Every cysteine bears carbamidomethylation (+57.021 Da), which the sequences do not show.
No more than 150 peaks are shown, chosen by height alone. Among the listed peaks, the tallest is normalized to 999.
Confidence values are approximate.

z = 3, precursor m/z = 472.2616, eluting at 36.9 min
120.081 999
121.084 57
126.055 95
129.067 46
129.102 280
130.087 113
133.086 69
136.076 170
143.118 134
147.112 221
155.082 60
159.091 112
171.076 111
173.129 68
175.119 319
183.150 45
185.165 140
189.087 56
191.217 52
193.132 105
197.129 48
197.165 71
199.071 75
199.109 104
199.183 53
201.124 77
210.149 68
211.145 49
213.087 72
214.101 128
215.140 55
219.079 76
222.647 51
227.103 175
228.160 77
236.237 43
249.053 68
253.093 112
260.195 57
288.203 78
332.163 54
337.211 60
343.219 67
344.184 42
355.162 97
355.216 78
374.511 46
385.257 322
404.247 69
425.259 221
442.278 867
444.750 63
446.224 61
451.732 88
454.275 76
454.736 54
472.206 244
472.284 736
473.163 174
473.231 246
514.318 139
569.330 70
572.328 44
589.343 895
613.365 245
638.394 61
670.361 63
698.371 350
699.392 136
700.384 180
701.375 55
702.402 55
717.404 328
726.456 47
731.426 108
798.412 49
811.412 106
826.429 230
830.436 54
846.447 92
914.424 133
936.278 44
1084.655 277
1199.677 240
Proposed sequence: KTEIPEQFGPIR
Confidence: firm
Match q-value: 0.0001 | Observed mass: 1413.763 Da
Peak labels: y1 (175.119); y2 (288.203); y3 (385.257); y3++ (193.132); y4 (442.278); y5 (589.343); y6 (717.404); y7 (846.447); b5 (569.330); b6 (698.371); b7 (826.429); y6-NH3 (700.384); internal GP (155.082); internal IP-CO (183.150); internal PE-CO (199.109); internal IP (211.145); internal PE (227.103); internal TEI (344.184); internal PEQ (355.162); imm(F) (120.081); imm(F) isotope (121.084)

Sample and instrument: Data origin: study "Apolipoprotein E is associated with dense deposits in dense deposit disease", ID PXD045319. In terms of species, the sample is from Homo sapiens. Experimental condition: material: laser-microdissected glomeruli (FFPE kidney biopsy). For digestion, trypsin was used.